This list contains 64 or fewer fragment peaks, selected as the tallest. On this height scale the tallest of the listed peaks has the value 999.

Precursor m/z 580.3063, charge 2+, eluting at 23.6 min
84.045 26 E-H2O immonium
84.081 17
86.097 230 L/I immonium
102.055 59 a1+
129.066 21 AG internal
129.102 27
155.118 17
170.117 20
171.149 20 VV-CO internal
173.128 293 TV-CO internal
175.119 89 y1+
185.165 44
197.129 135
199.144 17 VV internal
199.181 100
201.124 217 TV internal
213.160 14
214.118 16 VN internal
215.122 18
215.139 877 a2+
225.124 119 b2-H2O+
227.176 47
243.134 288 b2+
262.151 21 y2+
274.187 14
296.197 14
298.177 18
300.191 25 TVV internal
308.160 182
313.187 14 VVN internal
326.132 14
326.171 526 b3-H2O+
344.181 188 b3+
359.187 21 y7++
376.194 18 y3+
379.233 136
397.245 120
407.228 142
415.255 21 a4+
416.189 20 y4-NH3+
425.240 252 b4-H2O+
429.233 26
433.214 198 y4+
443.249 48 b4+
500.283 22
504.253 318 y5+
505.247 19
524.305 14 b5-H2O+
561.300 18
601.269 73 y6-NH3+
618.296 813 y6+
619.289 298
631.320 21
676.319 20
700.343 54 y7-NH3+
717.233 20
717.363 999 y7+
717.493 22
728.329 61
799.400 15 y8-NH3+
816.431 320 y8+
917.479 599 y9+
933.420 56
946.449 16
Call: EITVVNAGNSR, 0.99
Error: -1.1 ppm; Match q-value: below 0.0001; Protein: Malate dehydrogenase (Oxaloacetate-decarboxylating) (NADP(+)), Phosphate acetyltransferase (Pden_0848, A1B0B6); Protein positions: 500-510; Organism: Paracoccus denitrificans

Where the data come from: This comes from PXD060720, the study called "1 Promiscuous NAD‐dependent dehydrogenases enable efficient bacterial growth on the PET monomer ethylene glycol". This one is from Paracoccus denitrificans SD1. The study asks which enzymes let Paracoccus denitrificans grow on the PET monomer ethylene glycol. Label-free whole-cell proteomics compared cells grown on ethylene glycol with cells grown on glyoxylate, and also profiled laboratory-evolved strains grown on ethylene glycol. Experimental condition: material: cells. The protein sample was treated with trypsin for digestion. Fragmentation by HCD; spectra measured on Orbitrap Exploris 480.